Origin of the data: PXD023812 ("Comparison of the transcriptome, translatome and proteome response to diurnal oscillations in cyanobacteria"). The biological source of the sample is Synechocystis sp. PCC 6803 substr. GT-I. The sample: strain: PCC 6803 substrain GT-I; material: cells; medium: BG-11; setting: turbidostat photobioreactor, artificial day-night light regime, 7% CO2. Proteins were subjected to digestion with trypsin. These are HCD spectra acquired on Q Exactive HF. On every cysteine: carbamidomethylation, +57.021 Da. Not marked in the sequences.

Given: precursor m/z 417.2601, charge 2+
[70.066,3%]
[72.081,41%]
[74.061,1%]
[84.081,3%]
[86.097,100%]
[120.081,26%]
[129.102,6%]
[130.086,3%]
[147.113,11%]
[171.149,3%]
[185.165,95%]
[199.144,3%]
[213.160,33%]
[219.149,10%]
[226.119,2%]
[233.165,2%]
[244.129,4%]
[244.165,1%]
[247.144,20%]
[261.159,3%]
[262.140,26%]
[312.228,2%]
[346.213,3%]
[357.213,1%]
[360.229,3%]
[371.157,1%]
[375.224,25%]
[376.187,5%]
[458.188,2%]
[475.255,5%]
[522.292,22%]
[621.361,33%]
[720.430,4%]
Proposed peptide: VLFDVLK (75%); alternatively something unlisted (25%)
Observed mass: 832.506 Da
Fragment assignments: imm. L/I 86.097, a2 185.165, imm. V 72.081, y5 621.361, b2 213.160, imm. F 120.081, y1 147.113, y1-H2O 129.102, int LFD 376.187, b4 475.255, imm. K-NH3 84.081, b3 360.229, int LF 261.159, y1-NH3 130.086, int LF-CO 233.165